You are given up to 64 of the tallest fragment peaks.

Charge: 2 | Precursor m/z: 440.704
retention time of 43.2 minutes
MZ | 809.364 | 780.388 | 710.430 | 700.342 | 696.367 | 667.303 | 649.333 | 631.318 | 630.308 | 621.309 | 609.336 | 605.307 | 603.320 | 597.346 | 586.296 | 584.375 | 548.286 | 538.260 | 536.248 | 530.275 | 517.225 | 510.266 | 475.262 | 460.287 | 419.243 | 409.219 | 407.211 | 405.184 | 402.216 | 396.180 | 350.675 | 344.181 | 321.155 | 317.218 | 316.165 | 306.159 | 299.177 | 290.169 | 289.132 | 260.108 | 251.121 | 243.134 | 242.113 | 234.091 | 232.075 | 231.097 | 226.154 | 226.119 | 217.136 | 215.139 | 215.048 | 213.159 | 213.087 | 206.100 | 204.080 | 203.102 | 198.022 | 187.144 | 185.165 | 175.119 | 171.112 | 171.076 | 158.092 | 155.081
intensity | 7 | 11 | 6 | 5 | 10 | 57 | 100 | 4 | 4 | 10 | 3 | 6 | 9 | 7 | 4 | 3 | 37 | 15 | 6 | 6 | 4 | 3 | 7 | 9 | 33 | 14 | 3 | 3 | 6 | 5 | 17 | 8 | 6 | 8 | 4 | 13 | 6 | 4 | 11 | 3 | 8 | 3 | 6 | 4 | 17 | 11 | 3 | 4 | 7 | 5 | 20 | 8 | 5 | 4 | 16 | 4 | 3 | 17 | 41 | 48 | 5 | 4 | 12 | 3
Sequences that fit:
1. AC[Carbamidomethyl]TELMR	very strong, 99%
Modifications: carbamidomethylation on C2
Molecular formula: C34H61N11O12S2
Bonds covered: 6 of 6
Taxon: Ruegeria pomeroyi
Measured neutral mass: 879.393 Da
Peak assignments:
- y5+, 649.333
- y1+, 175.119
- y4+, 548.286
- y3+, 419.243
- b2+, 232.075
- a2+, 204.080
- y2+, 306.159
- y1-NH3+, 158.092
- TE internal, 231.097
- y2-NH3+, 289.132
- TEL internal, 344.181
- y6+, 809.364
- y4-H2O+, 530.275
- y3-NH3+, 402.216
- TE-H2O internal, 213.087
- y6-H2O++, 396.180
- EL-CO internal, 215.139
- y5-H2O+, 631.318
- y5-H2O++, 316.165
- TE-CO internal, 203.102
- EL internal, 243.134
- y6++, 405.184

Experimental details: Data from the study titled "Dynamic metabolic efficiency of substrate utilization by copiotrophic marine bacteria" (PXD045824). Species listed for the study: Alteromonas macleodii and Ruegeria pomeroyi DSS-3. Two copiotrophic marine bacteria, Ruegeria pomeroyi DSS-3 and Alteromonas macleodii MIT1002, were grown in batch culture on glucose, acetate, or both at equal carbon equivalents. Growth, uptake, respiration and gene and protein expression were followed through the growth cycle to understand determinants of bacterial growth and carbon use efficiency. Proteomes of biological triplicates were measured by label-free LC-MS/MS. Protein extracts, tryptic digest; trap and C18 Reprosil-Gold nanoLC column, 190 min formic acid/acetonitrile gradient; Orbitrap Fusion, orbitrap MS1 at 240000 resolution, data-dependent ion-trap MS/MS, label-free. The sample: strain: DSS-3; material: cells; medium: acetate. The digestion used trypsin. Spectra from Orbitrap Fusion.